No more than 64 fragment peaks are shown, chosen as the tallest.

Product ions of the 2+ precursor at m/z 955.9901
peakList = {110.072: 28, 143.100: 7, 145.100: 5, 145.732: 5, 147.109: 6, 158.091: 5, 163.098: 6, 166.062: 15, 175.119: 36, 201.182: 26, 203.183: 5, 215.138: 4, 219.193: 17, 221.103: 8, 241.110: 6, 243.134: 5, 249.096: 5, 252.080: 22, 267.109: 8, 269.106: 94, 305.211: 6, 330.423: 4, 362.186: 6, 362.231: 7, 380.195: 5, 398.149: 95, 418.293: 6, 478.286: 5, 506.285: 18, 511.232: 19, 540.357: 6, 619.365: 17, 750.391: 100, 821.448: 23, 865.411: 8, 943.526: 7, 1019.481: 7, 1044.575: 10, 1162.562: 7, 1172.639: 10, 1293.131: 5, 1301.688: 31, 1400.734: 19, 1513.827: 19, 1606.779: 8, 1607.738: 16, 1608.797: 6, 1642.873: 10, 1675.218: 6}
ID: MHELVEQTTQVLQQAR [99%]
Formula: C80H135N25O27S
Theoretical neutral mass: 1909.9680 Da
Error: -1.2 ppm
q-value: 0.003
Peak labels: immonium H (110.072) | y1-NH3 (158.091) | y1 (175.119) | int. EL-CO (215.138) | a2 (241.110) | int. EL (243.134) | int. HE-H2O (249.096) | int. HE (267.109) | b2 (269.106) | int. HEL (380.195) | b3 (398.149) | b4 (511.232) | y8 (943.526) | y9 (1044.575) | y10 (1172.639) | y11 (1301.688) | y12 (1400.734) | y13 (1513.827) | y14 (1642.873)

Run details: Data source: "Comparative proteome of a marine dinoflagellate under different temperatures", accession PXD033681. This sample is of Prorocentrum donghaiense origin. Experimental condition: material: cells; medium: K medium in filtered seawater (30 psu); itraq mix: 19, 22, 25 and 28 °C, two biological replicates each. Proteins were subjected to digestion with trypsin. The instrument was Q Exactive, and the fragmentation method was HCD.